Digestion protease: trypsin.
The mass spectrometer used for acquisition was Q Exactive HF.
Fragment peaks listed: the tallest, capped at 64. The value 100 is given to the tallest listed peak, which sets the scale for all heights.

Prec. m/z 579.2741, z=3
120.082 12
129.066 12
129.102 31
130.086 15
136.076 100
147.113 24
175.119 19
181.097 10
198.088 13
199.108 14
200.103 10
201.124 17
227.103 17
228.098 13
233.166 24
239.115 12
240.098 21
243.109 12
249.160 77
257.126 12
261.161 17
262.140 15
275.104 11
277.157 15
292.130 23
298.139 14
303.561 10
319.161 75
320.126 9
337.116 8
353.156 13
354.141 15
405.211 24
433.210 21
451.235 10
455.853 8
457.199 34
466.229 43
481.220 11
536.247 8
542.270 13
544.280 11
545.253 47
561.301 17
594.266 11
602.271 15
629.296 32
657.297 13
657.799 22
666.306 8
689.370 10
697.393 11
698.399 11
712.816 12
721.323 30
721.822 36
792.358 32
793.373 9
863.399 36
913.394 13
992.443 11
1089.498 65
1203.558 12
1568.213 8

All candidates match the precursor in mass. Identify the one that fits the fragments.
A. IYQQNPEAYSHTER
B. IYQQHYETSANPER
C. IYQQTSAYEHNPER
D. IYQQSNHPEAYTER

IYQQNPEAYSHTER (A).

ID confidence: very high, 99%
Fragment matches: 175.119 y1 +R, 542.270 y4 +HTE, 629.296 y5 +S, 792.358 y6 +Y, 863.399 y7 +A, 992.443 y8 +E, 1089.498 y9 +P, 545.253 y9²⁺, 1203.558 y10 +N, 602.271 y10²⁺, 277.157 b2 +IY, 405.211 b3 +Q, 666.306 b11²⁺, 536.247 y9-H2O²⁺, 721.323 y12-H2O²⁺, 721.822 y12-NH3²⁺, 657.297 b11-H2O²⁺, 657.799 b11-NH3²⁺, 249.160 a2, 199.108 int. PE-CO, 227.103 int. PE, 239.115 int. HT, 243.109 int. QN, 257.126 int. QQ, 292.130 int. YQ, 298.139 int. PEA, 136.076 Y immonium